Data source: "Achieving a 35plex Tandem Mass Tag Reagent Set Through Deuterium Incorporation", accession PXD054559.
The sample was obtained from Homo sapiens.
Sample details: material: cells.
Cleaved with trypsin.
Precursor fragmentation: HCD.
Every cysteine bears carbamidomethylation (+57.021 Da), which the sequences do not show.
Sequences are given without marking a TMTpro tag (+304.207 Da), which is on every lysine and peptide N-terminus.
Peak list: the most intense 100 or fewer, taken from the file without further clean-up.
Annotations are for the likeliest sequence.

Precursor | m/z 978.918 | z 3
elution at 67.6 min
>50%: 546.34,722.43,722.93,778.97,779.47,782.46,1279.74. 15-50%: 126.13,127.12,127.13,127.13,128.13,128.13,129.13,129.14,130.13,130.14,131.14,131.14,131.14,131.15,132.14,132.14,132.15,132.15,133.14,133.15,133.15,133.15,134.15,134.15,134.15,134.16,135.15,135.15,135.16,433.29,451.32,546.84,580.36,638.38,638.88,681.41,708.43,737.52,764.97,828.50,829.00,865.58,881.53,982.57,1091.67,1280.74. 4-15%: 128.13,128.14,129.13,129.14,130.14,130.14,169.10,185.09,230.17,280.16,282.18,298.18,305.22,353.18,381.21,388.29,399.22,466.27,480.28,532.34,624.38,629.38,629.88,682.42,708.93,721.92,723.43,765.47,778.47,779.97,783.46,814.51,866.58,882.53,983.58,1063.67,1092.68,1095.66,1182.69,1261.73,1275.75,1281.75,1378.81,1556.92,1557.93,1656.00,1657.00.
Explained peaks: tag reporter at 126.13, tag reporter at 127.12, tag reporter at 127.13, tag reporter at 127.13, tag reporter at 128.13, tag reporter at 128.13, tag reporter at 128.13, tag reporter at 128.14, tag reporter at 129.13, tag reporter at 129.13, tag reporter at 129.14, tag reporter at 129.14, tag reporter at 130.13, tag reporter at 130.14, tag reporter at 130.14, tag reporter at 130.14, tag reporter at 131.14, tag reporter at 131.14, tag reporter at 131.14, tag reporter at 131.15, tag reporter at 132.14, tag reporter at 132.14, tag reporter at 132.15, tag reporter at 132.15, tag reporter at 133.14, tag reporter at 133.15, tag reporter at 133.15, tag reporter at 133.15, tag reporter at 134.15, tag reporter at 134.15, tag reporter at 134.15, tag reporter at 134.16, tag reporter at 135.15, tag reporter at 135.15, tag reporter at 135.16, internal-PA at 169.10, internal-PS at 185.09, internal-PSL-H2O at 280.16, internal-PAL at 282.18, internal-PSL at 298.18, intact tag at 305.22, internal-PSPA at 353.18, internal-PSLT at 399.22, b2^2+ at 433.29, y1 at 451.32, internal-PSPAL at 466.27, b4^2+ at 546.34, b4^2+ M+1 at 546.84, y2 at 580.36, b6-H2O^2+ at 629.38, b6-H2O^2+ M+1 at 629.88, b6^2+ at 638.38, b6^2+ M+1 at 638.88, y3 at 681.41, y3 M+1 at 682.42, b8^2+ at 722.43, b8^2+ M+1 at 722.93, b8^2+ M+2 at 723.43, b1 at 737.52, b9^2+ at 778.97, b9^2+ M+1 at 779.47, b9^2+ M+2 at 779.97, y4 at 782.46, y4 M+1 at 783.46, b10^2+ at 828.50, b10^2+ M+1 at 829.00, b2 at 865.58, b2 M+1 at 866.58, y5 at 881.53, y5 M+1 at 882.53, y6 at 982.57, y6 M+1 at 983.58, a4 at 1063.67, b4 at 1091.67, b4 M+1 at 1092.68, y7 at 1095.66, y8 at 1182.69, y9-H2O at 1261.73, b6 at 1275.75, y9 at 1279.74, y9 M+1 at 1280.74, y9 M+2 at 1281.75, y10 at 1378.81, b9 at 1556.92, b9 M+1 at 1557.93, b10 at 1656.00, b10 M+1 at 1657.00
Ranked matches:
1. KQPEPSPALVPSLTVTTEK, 0.99
Formula: C114[13C]21H227N25[15N]6O39
Matched intensity: 92%
Bonds covered: 15 of 18
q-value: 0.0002
Protein: Protein AF-10 (MLLT10, P55197)
Position in protein: 247-265
Precursor neutral mass: 2933.732 Da